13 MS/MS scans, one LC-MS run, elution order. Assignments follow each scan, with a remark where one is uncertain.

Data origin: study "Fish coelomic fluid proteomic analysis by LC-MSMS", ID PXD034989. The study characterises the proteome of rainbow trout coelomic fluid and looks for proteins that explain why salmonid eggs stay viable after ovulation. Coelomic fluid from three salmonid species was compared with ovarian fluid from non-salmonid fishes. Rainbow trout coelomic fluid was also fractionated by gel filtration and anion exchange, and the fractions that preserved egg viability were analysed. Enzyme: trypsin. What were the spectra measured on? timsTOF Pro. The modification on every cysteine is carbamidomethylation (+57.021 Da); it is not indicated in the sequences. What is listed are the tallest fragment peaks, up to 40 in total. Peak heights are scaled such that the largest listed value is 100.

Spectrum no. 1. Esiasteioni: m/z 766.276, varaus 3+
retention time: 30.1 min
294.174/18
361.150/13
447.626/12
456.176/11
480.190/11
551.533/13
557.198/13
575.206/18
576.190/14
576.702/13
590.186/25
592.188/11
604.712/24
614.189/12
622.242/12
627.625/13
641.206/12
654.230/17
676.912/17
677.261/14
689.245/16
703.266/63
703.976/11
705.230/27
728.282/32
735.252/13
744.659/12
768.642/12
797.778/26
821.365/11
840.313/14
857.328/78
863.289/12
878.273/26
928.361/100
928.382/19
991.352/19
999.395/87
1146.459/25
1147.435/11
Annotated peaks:
- y2, 294.174
- y5, 728.282
- y6, 857.328
- y7, 928.361
- y8, 999.395
- y12 2+, 797.778
- b5, 575.206
- b6, 703.266
- b7, 863.289
- b8, 991.352
- y7-NH3 2+, 456.176
- b5-H2O, 557.198
Peptide matches:
1) LCEGDQCQCM[+15.9949]AAECCNFK, firm
Theoretical neutral mass: 2295.8146 Da
Backbone bonds with an ion: 9 of 17
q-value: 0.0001

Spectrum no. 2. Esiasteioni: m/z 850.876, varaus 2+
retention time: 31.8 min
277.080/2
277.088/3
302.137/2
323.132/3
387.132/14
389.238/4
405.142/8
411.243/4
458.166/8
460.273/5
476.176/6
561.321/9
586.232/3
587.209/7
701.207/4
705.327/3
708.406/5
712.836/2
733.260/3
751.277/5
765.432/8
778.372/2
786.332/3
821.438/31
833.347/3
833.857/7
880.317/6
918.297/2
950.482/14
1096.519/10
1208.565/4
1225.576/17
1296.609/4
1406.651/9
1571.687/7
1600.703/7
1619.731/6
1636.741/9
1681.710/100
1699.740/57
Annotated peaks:
- y3, 389.238
- y4, 460.273
- y5, 561.321
- y7, 821.438
- y8, 950.482
- y10, 1225.576
- y11, 1296.609
- y12 2+, 712.836
- y13, 1571.687
- b2, 277.088
- b3, 405.142
- b4, 476.176
- b6, 751.277
- b7, 880.317
- y10-NH3, 1208.565
- y12-H2O, 1406.651
- b3-H2O, 387.132
- b4-H2O, 458.166
- b5-H2O, 586.232
- b5-NH3, 587.209
- b6-H2O, 733.260
Peptide matches:
1) EM[+15.9949]QAQM[+15.9949]EPYTAEIK, firm
Theoretical neutral mass: 1699.7433 Da
Backbone bonds with an ion: 9 of 13
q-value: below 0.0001

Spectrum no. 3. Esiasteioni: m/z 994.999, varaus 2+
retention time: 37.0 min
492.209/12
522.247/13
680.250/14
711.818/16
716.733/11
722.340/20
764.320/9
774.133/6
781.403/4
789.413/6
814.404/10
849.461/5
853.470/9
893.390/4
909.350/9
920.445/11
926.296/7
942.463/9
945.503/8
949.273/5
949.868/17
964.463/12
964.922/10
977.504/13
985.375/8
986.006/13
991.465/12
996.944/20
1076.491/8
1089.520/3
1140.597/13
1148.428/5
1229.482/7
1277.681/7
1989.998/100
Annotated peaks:
- y5, 522.247
- y9, 920.445
- y10, 991.465
- b9, 814.404
- b13, 1140.597
- precursor-H2O 2+, 986.006
Peptide matches:
1) QAAAAATQTIAAAQQASSSNK, good
Theoretical neutral mass: 1987.9923 Da
Backbone bonds with an ion: 5 of 20
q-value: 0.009

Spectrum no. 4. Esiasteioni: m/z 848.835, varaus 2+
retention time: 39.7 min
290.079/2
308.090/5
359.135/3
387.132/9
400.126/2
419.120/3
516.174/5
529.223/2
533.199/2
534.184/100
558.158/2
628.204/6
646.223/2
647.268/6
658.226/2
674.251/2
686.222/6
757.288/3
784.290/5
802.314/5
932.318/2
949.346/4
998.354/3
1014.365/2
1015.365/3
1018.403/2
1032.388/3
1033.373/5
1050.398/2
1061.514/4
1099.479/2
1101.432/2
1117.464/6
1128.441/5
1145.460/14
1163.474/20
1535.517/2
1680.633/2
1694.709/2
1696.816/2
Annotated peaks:
- y2, 308.090
- y4, 534.184
- y5, 647.268
- b5, 646.223
- b7, 802.314
- b8, 949.346
- b9, 1050.398
- b10, 1163.474
- y2-H2O, 290.079
- y3-H2O, 419.120
- y4-H2O, 516.174
- b3-NH3, 400.126
- b6-NH3, 686.222
- b8-NH3, 932.318
- b9-H2O, 1032.388
- b9-NH3, 1033.373
- b10-CH4SO, 1099.479
- b10-H2O, 1145.460
- int(PEC), 387.132
Peptide matches:
1) QQCNDGVM[+15.9949]TLPECE, good
Theoretical neutral mass: 1695.6539 Da
Backbone bonds with an ion: 6 of 13
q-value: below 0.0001

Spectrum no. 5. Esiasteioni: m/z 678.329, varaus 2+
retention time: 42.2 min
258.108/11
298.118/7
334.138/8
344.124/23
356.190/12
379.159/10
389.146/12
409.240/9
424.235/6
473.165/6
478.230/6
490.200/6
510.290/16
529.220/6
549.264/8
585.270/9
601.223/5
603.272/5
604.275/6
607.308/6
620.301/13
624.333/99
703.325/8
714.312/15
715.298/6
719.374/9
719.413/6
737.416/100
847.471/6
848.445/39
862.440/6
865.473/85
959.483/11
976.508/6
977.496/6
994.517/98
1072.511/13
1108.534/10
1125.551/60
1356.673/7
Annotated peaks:
- y3, 409.240
- y4, 510.290
- y5, 624.333
- y6, 737.416
- y7, 865.473
- y8, 994.517
- y9, 1125.551
- y5-NH3, 607.308
- y7-H2O, 847.471
- y7-NH3, 848.445
- y7-H2O 2+, 424.235
- y8-H2O, 976.508
- y8-NH3, 977.496
- y9-NH3, 1108.534
- b3-H2O, 344.124
- b4-H2O, 473.165
- b5-H2O, 601.223
- b6-H2O, 714.312
- b6-NH3, 715.298
- a3, 334.138
- int(EQ), 258.108
- int(QIN), 356.190
- int(NTY), 379.159
- int(MEQ), 389.146
- int(NTYV), 478.230
Peptide matches:
1) ETMEQINTYVK, firm
Theoretical neutral mass: 1354.6439 Da
Backbone bonds with an ion: 7 of 10
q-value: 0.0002

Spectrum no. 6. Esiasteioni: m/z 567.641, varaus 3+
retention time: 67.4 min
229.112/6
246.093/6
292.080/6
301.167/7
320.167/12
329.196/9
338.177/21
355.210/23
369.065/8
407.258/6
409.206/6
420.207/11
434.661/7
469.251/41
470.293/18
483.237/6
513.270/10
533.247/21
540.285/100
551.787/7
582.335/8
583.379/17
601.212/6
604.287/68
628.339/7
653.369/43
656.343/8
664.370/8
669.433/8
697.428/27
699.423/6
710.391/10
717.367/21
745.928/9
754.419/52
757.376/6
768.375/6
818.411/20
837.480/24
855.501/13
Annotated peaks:
- y4, 533.247
- y5, 604.287
- y6, 717.367
- y7, 818.411
- b4, 470.293
- b5, 583.379
- b7, 697.428
- y4-CH4SO, 469.251
- y5-CH4SO, 540.285
- y6-CH4SO, 653.369
- y7-CH4SO, 754.419
Peptide matches:
1) KVELLGGWTLANPM[+15.9949]R, firm
Theoretical neutral mass: 1699.9080 Da
Backbone bonds with an ion: 7 of 14
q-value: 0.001

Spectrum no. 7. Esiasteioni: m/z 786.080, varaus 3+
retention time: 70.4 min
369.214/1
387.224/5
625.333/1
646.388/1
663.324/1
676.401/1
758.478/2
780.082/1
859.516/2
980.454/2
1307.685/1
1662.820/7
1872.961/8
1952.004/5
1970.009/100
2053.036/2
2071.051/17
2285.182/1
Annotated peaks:
- y6, 758.478
- y7, 859.516
- y11, 1307.685
- y14, 1662.820
- y16, 1872.961
- y17, 1970.009
- y18, 2071.051
- y20, 2285.182
- b4, 387.224
- y17-H2O, 1952.004
- y18-H2O, 2053.036
- b4-H2O, 369.214
- b7-H2O, 676.401
- precursor-H2O 3+, 780.082
Peptide matches:
1) ATITPPLPEETDTMTLEQLKK, good
Theoretical neutral mass: 2355.2243 Da
Backbone bonds with an ion: 8 of 20
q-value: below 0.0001

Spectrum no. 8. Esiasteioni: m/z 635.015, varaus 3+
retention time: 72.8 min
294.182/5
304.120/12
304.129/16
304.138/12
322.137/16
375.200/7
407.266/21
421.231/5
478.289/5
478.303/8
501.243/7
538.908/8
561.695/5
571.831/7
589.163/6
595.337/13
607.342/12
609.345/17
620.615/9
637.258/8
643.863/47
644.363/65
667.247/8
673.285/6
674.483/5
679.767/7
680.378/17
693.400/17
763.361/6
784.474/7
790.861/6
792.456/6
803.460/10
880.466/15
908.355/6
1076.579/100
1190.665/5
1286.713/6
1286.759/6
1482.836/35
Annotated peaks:
- y5, 609.345
- y6, 680.378
- y8, 880.466
- y10, 1076.579
- y11 2+, 595.337
- y12, 1286.713
- y12 2+, 643.863
- y13 2+, 693.400
- y14, 1482.836
- b3, 322.137
- b3-H2O, 304.129
- int(PVP), 294.182
- int(PVPL), 407.266
- int(PLPVA), 478.303
- int(PLPVAE), 607.342
- y12 2+ isotope, 644.363
Peptide matches:
1) SSFVPVPLPVAEAPTVHR, firm
Theoretical neutral mass: 1902.0363 Da
Backbone bonds with an ion: 9 of 17
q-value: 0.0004

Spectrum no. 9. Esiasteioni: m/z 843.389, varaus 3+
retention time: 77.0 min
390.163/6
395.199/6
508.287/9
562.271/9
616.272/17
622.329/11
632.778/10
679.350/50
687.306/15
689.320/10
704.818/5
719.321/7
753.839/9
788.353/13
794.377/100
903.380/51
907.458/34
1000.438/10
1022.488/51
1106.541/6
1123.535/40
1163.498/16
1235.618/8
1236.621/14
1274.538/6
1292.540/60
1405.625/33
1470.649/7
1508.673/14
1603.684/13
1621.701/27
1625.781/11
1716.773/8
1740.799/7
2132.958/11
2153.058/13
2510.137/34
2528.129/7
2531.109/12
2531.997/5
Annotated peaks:
- y3, 395.199
- y4, 508.287
- y5, 622.329
- y6, 679.350
- y7, 794.377
- y8, 907.458
- y9, 1022.488
- y10, 1123.535
- y10 2+, 562.271
- y11, 1236.621
- y14, 1625.781
- y15, 1740.799
- b5, 616.272
- b6, 687.306
- b7, 788.353
- b8, 903.380
- b9, 1000.438
- b10, 1163.498
- b11, 1292.540
- b12, 1405.625
- b13 2+, 753.839
- b14, 1621.701
- b11-H2O, 1274.538
- b14-H2O, 1603.684
- b15-H2O, 1716.773
- int(PYE), 390.163
- int(PYELTD), 719.321
Peptide matches:
1) KEDGWATDPYELTDIDGNLYGR, firm
Theoretical neutral mass: 2527.1503 Da
Backbone bonds with an ion: 15 of 21
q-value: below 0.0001

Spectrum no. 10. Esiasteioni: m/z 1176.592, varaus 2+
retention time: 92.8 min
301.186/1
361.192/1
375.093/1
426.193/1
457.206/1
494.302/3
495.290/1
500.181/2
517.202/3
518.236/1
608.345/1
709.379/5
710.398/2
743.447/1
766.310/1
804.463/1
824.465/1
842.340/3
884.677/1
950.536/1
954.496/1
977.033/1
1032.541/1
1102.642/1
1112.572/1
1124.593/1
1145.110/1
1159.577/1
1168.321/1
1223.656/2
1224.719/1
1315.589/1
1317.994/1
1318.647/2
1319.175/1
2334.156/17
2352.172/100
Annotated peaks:
- y4, 494.302
- y5, 608.345
- y6, 709.379
- y8, 950.536
- y10, 1124.593
- y11, 1223.656
- y20 2+, 1032.541
- y21 2+, 1112.572
- b4, 517.202
- y7-H2O, 804.463
- b4-NH3, 500.181
- precursor, 2352.172
Peptide matches:
1) QCIDLGGNLASVSSQLTNSFLK, good
Theoretical neutral mass: 2351.1791 Da
Backbone bonds with an ion: 9 of 21
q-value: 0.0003

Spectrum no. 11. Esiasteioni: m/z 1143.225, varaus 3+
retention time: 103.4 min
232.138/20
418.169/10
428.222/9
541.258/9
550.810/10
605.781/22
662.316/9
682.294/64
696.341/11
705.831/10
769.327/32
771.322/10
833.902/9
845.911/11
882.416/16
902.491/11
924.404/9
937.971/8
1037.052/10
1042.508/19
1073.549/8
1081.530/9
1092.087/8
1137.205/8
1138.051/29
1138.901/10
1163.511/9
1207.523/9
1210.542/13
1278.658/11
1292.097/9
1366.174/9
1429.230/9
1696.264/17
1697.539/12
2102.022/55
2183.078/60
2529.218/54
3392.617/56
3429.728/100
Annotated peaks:
- y2, 232.138
- y6, 682.294
- y7, 769.327
- y8, 882.416
- y10, 1081.530
- y10 2+, 541.258
- y11, 1210.542
- y11 2+, 605.781
- y13 2+, 705.831
- b20-NH3, 2102.022
- b24-NH3, 2529.218
- precursor-H2O 3+, 1137.205
Peptide matches:
1) LPDTPASMYISITGEEIAQTVEQAISGDFMGR, tentative

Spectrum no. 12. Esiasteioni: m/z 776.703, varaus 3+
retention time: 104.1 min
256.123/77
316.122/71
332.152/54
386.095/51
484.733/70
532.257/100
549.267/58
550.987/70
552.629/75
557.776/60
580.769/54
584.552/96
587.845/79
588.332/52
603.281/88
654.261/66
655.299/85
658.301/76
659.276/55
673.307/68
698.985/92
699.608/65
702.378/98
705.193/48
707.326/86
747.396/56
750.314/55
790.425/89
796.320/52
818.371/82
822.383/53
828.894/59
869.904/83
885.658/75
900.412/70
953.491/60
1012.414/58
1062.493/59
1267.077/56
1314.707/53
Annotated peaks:
- y5, 588.332
- y7, 702.378
- b7, 673.307
- b10, 1062.493
- b7-H2O, 655.299
Peptide matches:
1) VGSSENVFLEAQDYSGGDLNVK, tentative

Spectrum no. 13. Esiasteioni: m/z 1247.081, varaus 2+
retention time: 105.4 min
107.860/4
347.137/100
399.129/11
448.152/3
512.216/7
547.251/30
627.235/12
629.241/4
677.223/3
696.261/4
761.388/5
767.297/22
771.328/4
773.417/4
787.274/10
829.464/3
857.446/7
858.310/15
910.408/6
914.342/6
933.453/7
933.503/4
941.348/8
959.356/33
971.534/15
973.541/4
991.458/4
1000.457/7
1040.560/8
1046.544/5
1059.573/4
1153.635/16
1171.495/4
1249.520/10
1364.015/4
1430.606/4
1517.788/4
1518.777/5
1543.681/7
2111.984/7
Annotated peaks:
- y3, 347.137
- y5, 547.251
- y7, 773.417
- y8, 933.453
- y9, 1046.544
- y13, 1517.788
- b3-NH3, 399.129
- b4-NH3, 512.216
- b5-NH3, 627.235
- b6-NH3, 787.274
- b7-NH3, 858.310
- b8-NH3, 959.356
- b12-NH3, 1430.606
- b13-NH3, 1543.681
- int(DCAT), 448.152
Peptide matches:
1) WNDLDCATPLNFICLISLPAC, good
Theoretical neutral mass: 2492.1538 Da
Backbone bonds with an ion: 6 of 20
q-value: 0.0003